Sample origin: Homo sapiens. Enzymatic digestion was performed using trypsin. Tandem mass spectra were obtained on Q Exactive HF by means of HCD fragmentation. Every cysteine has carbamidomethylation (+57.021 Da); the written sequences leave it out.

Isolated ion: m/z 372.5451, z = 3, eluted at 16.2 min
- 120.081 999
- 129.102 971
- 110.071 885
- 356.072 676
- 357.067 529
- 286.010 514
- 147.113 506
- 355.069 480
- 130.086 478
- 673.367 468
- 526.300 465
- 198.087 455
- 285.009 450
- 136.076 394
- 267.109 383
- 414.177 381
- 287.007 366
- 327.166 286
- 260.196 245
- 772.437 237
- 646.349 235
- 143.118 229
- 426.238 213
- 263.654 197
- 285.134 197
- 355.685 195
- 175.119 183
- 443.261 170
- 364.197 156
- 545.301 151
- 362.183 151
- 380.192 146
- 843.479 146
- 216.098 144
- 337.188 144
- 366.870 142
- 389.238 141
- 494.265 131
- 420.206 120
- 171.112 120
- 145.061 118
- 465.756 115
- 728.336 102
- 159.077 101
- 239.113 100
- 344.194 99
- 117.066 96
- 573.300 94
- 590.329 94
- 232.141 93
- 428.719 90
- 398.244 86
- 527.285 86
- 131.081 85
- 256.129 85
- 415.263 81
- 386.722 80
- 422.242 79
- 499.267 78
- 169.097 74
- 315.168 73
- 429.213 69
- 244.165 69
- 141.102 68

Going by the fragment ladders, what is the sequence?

The neutral mass is 1114.613 Da for the 3+ precursor at m/z 372.5451.

The y series goes from the C-terminus, and its starting value is water plus a proton (19.018):
y1 147.113: +128.095 = K
y2 260.196: +113.083 = L/I
y3 389.238: +129.042 = E
y4 526.300: +137.062 = H
y5 673.367: +147.067 = F
y6 772.437: +99.070 = V
y7 843.479: +71.042 = A
Spacing between the final y ion and MH+: 272.14 = unidentified residues

b series | from N-terminus | start H+ (1.007):
b? 344.194: +343.187 = unidentified residues
b? 443.261: +99.067 = V
b? 590.329: +147.068 = F

What the steps support is <gap 272.14>AVFHELK; they leave the rest open. Read L as L or I.

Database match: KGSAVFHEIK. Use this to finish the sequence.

The gap of 272.14 is KGS, calculated 272.148.
Peptide mass: 1114.613 Da (calculated).

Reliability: high
Peak identities: y1 +K (147.113) | y2 +I (260.196) | y3 +E (389.238) | y4 +H (526.300) | y4(2+) (263.654) | y5 +F (673.367) | y5(2+) (337.188) | y6 +V (772.437) | y6(2+) (386.722) | y7 +A (843.479) | y7(2+) (422.242) | y8(2+) +S (465.756) | y9(2+) +G (494.265) | b4 (344.194) | b5 +V (443.261) | b6 +F (590.329) | b7(2+) +H (364.197) | b8(2+) +E (428.719) | y1-H2O (129.102) | y1-NH3 (130.086) | b2-NH3 (169.097) | b3-NH3 (256.129) | b4-NH3 (327.166) | b5-NH3 (426.238) | b6-NH3 (573.300) | b7-NH3(2+) (355.685) | b8-NH3(2+) (420.206) | p-NH3(3+) (366.870) | internal-GS-CO (117.066) | internal-SA-CO (131.081) | internal-AV-CO (143.118) | internal-GS (145.061) | internal-SA (159.077) | internal-AV (171.112) | internal-GSA-H2O (198.087) | internal-GSA (216.098) | internal-HE-CO (239.113) | internal-HE (267.109) | internal-FH (285.134) | internal-GSAV (315.168) | internal-HEI-H2O (362.183) | internal-HEI (380.192) | internal-FHE (414.177) | imm H (110.071) | imm F (120.081)